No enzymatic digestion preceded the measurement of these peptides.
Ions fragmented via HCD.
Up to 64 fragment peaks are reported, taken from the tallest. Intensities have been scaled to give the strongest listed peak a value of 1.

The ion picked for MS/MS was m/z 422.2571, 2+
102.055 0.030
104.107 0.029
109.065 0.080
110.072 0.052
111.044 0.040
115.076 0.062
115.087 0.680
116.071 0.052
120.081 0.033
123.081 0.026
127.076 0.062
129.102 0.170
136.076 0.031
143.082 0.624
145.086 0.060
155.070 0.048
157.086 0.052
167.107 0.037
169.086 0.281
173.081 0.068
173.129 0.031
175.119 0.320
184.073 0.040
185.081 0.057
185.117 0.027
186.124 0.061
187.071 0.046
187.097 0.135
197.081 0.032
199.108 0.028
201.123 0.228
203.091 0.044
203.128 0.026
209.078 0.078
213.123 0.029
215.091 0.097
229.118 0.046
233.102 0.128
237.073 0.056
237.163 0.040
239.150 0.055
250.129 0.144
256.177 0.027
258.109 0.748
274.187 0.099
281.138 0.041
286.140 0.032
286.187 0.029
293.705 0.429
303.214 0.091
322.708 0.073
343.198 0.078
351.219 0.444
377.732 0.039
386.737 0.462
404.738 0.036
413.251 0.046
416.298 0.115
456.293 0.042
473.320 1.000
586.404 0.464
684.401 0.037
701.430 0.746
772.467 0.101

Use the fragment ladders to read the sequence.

Precursor m/z 422.2571, charge 2+, neutral mass 842.500 Da.

The y series goes from the C-terminus, and its starting value is water plus a proton (19.018):
y1 175.119: +156.101 = R
y2 303.214: +128.095 = K
y3 416.298: +113.084 = L/I
y4 473.320: +57.022 = G
y5 586.404: +113.084 = L/I
y6 701.430: +115.026 = D
y7 772.467: +71.037 = A
From the last y ion to the whole peptide (MH+): 71.04 = A

b-ion series, N-terminus onward, starting at 1.007 (a proton):
b2 143.082: +142.075 = perhaps A + A
b3 258.109: +115.027 = D

The matched peptide reads AADLGLKR and has a calculated mass of 842.497 Da. The ladders do not distinguish L from I.

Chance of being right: 0.99
Peak labels: 473.32 = y4, 258.11 = b3, 701.43 = y6, 115.09 = a2, 143.08 = b2, 586.40 = y5, 386.74 = y7++, 351.22 = y6++, 293.71 = y5++, 175.12 = y1, 201.12 = int(DL-CO), 416.30 = y3, 772.47 = y7, 303.21 = y2, 187.07 = int(AD), 413.25 = p-H2O++, 229.12 = int(DL), 456.29 = y4-NH3, 237.16 = y4++, 377.73 = y7-H2O++, 684.40 = y6-NH3, 286.14 = int(DLG), 286.19 = y2-NH3